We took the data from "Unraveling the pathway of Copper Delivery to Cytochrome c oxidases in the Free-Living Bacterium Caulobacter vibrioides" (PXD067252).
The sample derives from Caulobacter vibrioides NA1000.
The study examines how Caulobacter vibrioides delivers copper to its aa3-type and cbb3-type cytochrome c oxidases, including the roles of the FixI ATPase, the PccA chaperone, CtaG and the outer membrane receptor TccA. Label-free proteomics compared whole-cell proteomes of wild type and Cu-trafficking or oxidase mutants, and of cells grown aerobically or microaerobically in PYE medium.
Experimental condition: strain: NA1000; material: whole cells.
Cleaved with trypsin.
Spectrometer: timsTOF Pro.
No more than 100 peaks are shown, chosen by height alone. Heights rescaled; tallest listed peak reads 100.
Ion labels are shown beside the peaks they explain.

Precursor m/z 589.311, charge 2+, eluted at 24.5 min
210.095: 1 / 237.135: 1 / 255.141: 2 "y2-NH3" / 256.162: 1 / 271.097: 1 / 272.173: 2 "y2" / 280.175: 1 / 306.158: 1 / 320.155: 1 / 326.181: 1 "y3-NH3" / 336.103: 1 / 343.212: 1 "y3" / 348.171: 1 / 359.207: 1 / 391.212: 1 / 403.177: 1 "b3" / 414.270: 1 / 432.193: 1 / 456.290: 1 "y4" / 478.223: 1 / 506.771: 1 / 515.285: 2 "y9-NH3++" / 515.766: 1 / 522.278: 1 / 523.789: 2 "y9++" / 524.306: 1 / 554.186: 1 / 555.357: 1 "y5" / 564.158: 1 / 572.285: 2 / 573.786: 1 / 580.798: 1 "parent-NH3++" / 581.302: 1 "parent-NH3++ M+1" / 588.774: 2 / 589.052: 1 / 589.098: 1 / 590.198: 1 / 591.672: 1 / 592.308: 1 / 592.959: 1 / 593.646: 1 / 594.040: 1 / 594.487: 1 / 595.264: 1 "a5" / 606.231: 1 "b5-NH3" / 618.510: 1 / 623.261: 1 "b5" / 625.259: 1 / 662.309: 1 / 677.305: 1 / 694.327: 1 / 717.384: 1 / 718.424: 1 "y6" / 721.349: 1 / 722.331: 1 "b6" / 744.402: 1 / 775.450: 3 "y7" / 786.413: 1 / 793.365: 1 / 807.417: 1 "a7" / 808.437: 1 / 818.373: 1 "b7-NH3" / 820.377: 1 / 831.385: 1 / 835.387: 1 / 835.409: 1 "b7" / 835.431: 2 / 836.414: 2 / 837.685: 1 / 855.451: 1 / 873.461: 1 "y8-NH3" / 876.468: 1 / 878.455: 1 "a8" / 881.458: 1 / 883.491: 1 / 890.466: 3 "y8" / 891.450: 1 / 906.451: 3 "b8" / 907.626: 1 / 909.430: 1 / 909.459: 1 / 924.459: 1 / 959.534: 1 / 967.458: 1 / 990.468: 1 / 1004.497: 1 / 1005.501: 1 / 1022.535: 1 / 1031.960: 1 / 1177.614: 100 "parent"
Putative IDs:
- MRDGYVLAPR 90%
Mods: none
Molecular formula: C51H84N16O14S
Intensity explained: 78%
Source protein: Methyltransferase (CCNA_01056, A0A0H3C6D5)
Position in protein: 185-194
Measured neutral mass: 1176.607 Da
Order taken from the database: P9-R10